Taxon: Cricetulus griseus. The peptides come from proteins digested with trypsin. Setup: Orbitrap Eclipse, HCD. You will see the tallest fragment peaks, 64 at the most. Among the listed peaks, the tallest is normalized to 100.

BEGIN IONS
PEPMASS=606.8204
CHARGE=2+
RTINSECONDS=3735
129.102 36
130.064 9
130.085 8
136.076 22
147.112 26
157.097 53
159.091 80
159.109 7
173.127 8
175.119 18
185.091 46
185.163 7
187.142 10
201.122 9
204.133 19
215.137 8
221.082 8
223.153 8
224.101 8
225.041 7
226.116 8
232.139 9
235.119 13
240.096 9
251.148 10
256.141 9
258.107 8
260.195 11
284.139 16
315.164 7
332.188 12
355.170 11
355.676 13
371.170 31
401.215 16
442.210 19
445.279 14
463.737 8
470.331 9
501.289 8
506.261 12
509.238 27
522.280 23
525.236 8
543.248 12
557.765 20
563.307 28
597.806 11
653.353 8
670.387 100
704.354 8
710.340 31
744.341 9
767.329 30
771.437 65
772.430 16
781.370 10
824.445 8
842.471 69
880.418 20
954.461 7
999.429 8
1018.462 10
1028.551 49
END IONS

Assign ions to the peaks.
* 147.112 = y1 +K
* 204.133 = y2 +G
* 332.188 = y3 +Q
* 445.279 = y4 +L
* 670.387 = y6 +PQ
* 771.437 = y7 +T
* 842.471 = y8 +A
* 1028.551 = y9 +W
* 563.307 = y10^2 +P
* 185.091 = b2 +SP
* 371.170 = b3 +W
* 442.210 = b4 +A
* 543.248 = b5 +T
* 129.102 = y1-H2O
* 130.085 = y1-NH3
* 315.164 = y3-NH3
* 653.353 = y6-NH3
* 506.261 = y9-NH3^2
* 525.236 = b5-H2O
* 157.097 = a2
* 597.806 = parent-H2O^2
* 226.116 = int(PQ)
* 284.139 = int(PW)
* 159.091 = Imm-W

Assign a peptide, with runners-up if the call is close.
  SPWATPQLQGK (very high, 99%)